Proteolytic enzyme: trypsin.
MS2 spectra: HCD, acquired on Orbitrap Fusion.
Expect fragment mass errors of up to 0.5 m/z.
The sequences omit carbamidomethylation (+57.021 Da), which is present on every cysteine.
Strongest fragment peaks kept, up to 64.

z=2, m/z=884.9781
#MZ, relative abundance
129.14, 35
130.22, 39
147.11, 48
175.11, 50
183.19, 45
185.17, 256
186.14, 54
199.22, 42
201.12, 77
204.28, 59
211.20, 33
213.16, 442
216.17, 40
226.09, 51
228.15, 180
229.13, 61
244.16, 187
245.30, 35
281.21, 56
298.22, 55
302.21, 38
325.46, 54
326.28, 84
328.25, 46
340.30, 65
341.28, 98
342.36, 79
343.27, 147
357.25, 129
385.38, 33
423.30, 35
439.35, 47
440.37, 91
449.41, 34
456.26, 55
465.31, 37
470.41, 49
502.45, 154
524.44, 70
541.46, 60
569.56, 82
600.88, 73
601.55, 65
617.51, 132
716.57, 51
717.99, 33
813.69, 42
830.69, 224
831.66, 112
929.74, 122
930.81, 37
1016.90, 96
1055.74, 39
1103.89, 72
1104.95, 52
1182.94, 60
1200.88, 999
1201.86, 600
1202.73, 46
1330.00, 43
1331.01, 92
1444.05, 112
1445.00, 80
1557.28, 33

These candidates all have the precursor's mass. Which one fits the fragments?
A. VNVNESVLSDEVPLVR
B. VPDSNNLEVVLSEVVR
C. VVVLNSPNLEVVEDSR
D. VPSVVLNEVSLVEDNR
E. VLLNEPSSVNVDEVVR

Answer: E
Ion types: b and y; matched: 1 for A, 2 for B, 3 for C, 1 for D and 18 for E.

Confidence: 99%
Peak identities:
- 502.45: y4
- 617.51: y5
- 716.57: y6
- 830.69: y7
- 929.74: y8
- 1016.90: y9
- 1103.89: y10
- 1200.88: y11
- 1330.00: y12
- 1444.05: y13
- 213.16: b2
- 326.28: b3
- 440.37: b4
- 569.56: b5
- 813.69: y7-NH3
- 1182.94: y11-H2O
- 423.30: b4-NH3
- 185.17: a2
- 541.46: a5
- 831.66: y7 iso1
- 930.81: y8 iso1
- 1104.95: y10 iso1
- 1201.86: y11 iso1
- 1445.00: y13 iso1